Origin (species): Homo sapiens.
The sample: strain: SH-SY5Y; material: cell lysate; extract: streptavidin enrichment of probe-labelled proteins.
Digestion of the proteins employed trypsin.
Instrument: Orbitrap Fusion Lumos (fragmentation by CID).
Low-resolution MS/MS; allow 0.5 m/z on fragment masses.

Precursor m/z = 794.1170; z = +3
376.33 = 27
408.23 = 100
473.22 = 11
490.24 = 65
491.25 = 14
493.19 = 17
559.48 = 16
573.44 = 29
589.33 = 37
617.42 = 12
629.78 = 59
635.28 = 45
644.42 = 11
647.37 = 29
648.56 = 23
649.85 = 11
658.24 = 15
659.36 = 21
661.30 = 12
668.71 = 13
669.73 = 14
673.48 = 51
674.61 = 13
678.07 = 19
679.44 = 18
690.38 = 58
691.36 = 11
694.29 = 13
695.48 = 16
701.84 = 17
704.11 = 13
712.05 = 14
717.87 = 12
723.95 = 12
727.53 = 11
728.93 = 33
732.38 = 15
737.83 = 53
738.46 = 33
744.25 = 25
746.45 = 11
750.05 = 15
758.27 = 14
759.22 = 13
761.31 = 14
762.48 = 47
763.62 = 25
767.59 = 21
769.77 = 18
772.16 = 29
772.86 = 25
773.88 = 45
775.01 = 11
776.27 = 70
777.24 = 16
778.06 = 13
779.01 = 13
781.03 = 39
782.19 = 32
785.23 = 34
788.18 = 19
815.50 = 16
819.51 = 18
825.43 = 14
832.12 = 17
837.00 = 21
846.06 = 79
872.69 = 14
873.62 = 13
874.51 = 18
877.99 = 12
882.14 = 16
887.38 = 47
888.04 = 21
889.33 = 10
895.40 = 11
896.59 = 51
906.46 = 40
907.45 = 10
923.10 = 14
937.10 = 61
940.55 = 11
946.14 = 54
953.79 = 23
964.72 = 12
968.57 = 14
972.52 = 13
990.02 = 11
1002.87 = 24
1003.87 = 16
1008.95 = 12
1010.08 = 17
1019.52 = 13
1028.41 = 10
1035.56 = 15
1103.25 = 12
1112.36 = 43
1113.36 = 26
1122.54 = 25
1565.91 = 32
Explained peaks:
y_1	376.33
y_2	490.24
y_3	589.33
y_4	690.38
y_5	819.51
y_6	906.46
y_7	1035.56
y_8	1122.54
y_14++	1019.52
b_3	815.50
b_3++	408.23
b_6++	573.44
b_7++	629.78
b_8++	673.48
b_9++	737.83
b_11++	846.06
b_12++	896.59
b_13++	946.14
y_2-NH3	473.22
b_5-NH3	968.57
b_9-H2O++	728.93
b_12-H2O++	887.38
b_13-H2O++	937.10
parent-H2O+++	788.18
y_2 isotope	491.25
y_4 isotope	691.36
y_6 isotope	907.45
Top candidate: (+229.16)-LK(+229.16)DGLC(+57.02)LSESETVNK(+229.16)
Estimated probability: 99%
Mods: a TMT 6/10/11-plex tag on the N-terminus, a TMT 6/10/11-plex tag on K2, carbamidomethylation on C6 and a TMT 6/10/11-plex tag on K15
Calculated monoisotopic mass: 2379.3288 Da
Protein: Ankyrin repeat and LEM domain-containing protein 2 (ANKLE2, Q86XL3)
Organism: Homo sapiens
Neutral mass: 2379.329 Da
Residues the ladder does not order: K2-D3, G4-C6